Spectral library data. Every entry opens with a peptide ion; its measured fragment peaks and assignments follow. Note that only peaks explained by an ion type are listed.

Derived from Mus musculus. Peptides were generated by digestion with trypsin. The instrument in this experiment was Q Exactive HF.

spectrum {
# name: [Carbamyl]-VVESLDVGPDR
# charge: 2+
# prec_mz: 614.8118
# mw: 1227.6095
         M/Z    intensity   assignment
--------------------------------------
      86.097          252 immonium L/I
     102.055           65   immonium E
     115.087          613          a1+
     143.082          683          b1+
     158.093           31      y1-NH3+
     173.127           49   int(SL-CO)
     175.119          401          y1+
     183.112           27  int(SL-H2O)
     201.123          150      int(SL)
     229.118          315      int(VE)
     242.150          403          b2+
     298.141          201 int(VES-H2O)
     316.149          121     int(VES)
     328.184           24     int(LDV)
     370.171           67      y3-NH3+
     371.193          127          b3+
     387.199          159          y3+
     427.192          248      y4-NH3+
     440.214          122      b4-H2O+
     444.219          707          y4+
     526.258           42      y5-NH3+
     543.288          999          y5+
     658.316          445          y6+
     754.380           39      y7-NH3+
     771.402          212          y7+
     858.430          822          y8+
     969.459           93      y9-H2O+
     987.481          380          y9+
    1086.538          155         y10+
}
Probability correct: 0.90